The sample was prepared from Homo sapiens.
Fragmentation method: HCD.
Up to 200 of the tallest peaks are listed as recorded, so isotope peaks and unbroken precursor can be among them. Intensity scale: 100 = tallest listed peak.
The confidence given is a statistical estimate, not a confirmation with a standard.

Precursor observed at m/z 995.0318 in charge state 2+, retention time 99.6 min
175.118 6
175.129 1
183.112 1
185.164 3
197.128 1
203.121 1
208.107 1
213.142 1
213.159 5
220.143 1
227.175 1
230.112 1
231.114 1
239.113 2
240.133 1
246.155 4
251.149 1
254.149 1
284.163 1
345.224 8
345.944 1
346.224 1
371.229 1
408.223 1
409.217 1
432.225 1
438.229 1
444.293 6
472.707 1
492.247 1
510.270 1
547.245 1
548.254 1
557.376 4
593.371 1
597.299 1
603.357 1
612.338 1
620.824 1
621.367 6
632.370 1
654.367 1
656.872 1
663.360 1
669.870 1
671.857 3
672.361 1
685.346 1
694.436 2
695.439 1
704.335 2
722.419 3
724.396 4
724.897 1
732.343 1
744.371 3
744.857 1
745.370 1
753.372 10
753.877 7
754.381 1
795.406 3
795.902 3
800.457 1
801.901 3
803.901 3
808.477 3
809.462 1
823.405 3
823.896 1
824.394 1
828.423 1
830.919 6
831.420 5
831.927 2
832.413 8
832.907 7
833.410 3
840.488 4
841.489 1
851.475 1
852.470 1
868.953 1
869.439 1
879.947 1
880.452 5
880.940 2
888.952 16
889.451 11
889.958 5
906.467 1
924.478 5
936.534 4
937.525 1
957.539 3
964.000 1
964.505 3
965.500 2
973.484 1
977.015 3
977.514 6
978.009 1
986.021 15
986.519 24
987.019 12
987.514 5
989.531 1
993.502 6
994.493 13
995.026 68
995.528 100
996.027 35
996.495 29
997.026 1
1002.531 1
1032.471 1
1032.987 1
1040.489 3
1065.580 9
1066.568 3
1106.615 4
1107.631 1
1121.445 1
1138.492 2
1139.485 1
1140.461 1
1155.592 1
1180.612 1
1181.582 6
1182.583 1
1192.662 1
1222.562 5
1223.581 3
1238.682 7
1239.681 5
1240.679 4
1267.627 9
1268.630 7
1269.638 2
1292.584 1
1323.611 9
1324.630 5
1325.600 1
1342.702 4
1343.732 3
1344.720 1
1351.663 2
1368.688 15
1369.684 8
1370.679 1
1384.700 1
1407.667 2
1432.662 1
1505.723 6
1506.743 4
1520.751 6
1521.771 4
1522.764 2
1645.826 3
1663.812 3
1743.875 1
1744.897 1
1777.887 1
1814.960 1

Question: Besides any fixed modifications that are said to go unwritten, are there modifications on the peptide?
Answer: No, nothing to report.

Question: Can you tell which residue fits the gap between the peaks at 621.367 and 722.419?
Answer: The observed gap, 101.052, agrees with the residue mass of threonine (T), 101.048.

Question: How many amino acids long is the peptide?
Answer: Number of residues: 18.

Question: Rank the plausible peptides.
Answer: LVLGTHTSDEQNHLVVAR
Probability: 0.99

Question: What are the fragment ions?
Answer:
y(1)	175.12
y(2)	246.16
y(3)	345.22
y(4)	444.29
y(5)	557.38
y(6)	694.44
y(7)	808.48
y(8)	936.53
y(9)	1065.58
y(10)	1180.61
y(11)	1267.63
y(12)	1368.69
y(13)	1505.72
y(13)(2+)	753.37
y(14)(2+)	803.90
y(15)	1663.81
y(15)(2+)	832.41
y(16)(2+)	888.95
b(2)	213.16
b(6)	621.37
b(7)	722.42
b(8)	809.46
b(9)	924.48
b(11)	1181.58
b(13)	1432.66
b(16)	1743.88
b(17)	1814.96
y(12)-NH3	1351.66
y(13)-H2O(2+)	744.37
y(13)-NH3(2+)	744.86
y(15)-H2O	1645.83
y(15)-H2O(2+)	823.41
y(15)-NH3(2+)	823.90
y(16)-H2O(2+)	879.95
y(16)-NH3(2+)	880.45
b(6)-H2O	603.36
b(9)-H2O	906.47
a(2)	185.16
prec-H2O(2+)	986.02
prec-NH3(2+)	986.52
prec(2+)	995.03
TH internal	239.11
HL internal	251.15
VLGT internal	371.23
LGTH internal	409.22
y(6) 13C	695.44
y(13)(2+) 13C	753.88
y(13)(2+) 13C2	754.38
y(15)-NH3(2+) 13C	824.39
y(15)(2+) 13C	832.91
y(15)(2+) 13C2	833.41
y(16)(2+) 13C	889.45
y(16)(2+) 13C2	889.96
prec-NH3(2+) 13C	987.02
prec-NH3(2+) 13C2	987.51
prec(2+) 13C	995.53
prec(2+) 13C2	996.03
b(11) 13C	1182.58
y(11) 13C	1268.63
y(11) 13C2	1269.64
y(12) 13C	1369.68
y(12) 13C2	1370.68

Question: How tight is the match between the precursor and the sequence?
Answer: The deviation from the calculated m/z of 995.0292 is +2.6 ppm.